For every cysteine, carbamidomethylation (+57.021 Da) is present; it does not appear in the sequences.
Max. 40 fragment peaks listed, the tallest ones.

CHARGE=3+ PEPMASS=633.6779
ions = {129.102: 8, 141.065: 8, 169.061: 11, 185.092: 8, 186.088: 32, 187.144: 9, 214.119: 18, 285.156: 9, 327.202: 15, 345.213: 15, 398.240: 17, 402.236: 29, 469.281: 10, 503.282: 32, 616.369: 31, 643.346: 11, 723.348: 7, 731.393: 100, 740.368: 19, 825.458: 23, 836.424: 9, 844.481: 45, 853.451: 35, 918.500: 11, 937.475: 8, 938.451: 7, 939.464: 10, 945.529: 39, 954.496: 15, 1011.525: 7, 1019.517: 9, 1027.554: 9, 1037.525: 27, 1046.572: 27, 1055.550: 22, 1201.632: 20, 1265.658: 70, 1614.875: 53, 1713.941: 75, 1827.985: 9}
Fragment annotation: y1-H2O+ = 129.102; b2-NH3+ = 169.061; int PS = 185.092; b2+ = 186.088; int NV = 214.119; b3+ = 285.156; y3-H2O+ = 327.202; y3+ = 345.213; y4+ = 402.236; y5+ = 503.282; y6+ = 616.369; b7-NH3+ = 723.348; y7+ = 731.393; b7+ = 740.368; a8+ = 825.458; b8-NH3+ = 836.424; y8+ = 844.481; b8+ = 853.451; b9-NH3+ = 937.475; y9+ = 945.529; b9+ = 954.496; a10+ = 1027.554; y10+ = 1046.572; b10+ = 1055.550; b12-H2O+ = 1265.658; y15+ = 1614.875; y16+ = 1713.941; y17+ = 1827.985
Peptide candidates:
* ANVDRPSITTIDLTGPTK, probability 99%
Formula: C81H139N23O29
Monoisotopic mass: 1898.0109 Da
Precursor error: +0.5 ppm
Intensity explained: 84%
Bond coverage: 12 of 17
Taxon: Trichoplusia ni
Precursor neutral mass: 1898.012 Da
Order taken from the database: D4-S7, P16-K18

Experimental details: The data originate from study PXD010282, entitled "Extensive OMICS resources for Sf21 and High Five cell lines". The study's record names Spodoptera frugiperda and Trichoplusia ni. The sample: strain: High Five; material: cells; extract: tryptic peptides, high pH reversed-phase prefractionated; method: MaxQuant Andromeda peak list, HCD FTMS. Digested with trypsin. Fragment m/z values are singly charged equivalents where a charge could be assigned, and as recorded otherwise.